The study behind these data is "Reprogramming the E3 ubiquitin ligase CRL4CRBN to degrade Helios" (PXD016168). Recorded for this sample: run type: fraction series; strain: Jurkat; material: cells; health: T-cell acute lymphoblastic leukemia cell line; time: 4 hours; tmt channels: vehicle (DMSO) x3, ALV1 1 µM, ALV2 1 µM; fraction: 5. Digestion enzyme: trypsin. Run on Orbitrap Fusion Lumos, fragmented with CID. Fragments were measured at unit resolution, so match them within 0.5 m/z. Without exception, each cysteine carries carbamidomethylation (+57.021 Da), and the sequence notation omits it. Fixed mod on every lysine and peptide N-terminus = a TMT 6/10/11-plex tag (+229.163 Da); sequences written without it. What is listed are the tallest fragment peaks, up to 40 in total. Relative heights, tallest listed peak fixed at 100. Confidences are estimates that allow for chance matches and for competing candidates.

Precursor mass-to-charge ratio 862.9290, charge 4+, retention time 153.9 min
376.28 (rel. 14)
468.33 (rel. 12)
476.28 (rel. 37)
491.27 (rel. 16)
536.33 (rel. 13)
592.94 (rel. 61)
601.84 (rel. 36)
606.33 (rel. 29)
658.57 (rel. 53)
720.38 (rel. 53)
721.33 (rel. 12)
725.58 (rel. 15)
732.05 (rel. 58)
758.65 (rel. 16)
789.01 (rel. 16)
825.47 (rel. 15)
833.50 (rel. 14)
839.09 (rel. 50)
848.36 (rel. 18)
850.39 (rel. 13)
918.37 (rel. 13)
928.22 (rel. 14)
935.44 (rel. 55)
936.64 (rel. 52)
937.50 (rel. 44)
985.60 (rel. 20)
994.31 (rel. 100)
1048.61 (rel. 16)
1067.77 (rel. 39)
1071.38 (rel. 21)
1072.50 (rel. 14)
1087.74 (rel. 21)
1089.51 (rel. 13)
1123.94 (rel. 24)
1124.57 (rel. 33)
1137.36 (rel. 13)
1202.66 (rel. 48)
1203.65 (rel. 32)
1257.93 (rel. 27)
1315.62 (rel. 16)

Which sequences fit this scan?
  FVPAENDSILM(ox)NPAQDGEVQLSQNDDK	high, 99%

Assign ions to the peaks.
994.31 y16++ or b16++ | 935.44 y6 | 720.38 y4 | 1202.66 b9 | 1067.77 y17++ | 476.28 b2 | 601.84 b9++ | 1203.65 b9 M+1 | 606.33 y3 | 1257.93 b21++ | 1123.94 y18++ | 1087.74 b18++ | 848.36 y5 | 1048.61 y7 | 1315.62 b10 | 491.27 y2 | 789.01 y12++ or b12++ | 376.28 y1 | 928.22 b15-H2O++ or y15-H2O++ | 1089.51 b8 | 918.37 y6-NH3 | 1137.36 b19++ | 721.33 y4 M+1 | 468.33 y6++

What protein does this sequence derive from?
TP53-binding protein 1 (TP53BP1, Q12888), residues 559 to 585.

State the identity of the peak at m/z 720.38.
The ion at m/z 720.38 is y4, corresponding to the last 4 residues (NDDK), charge 1+.

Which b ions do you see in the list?
b2, b8, b9, b10, b18, b19 and b21.

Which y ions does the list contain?
y1, y2, y3, y4, y5, y6, y7, y17 and y18.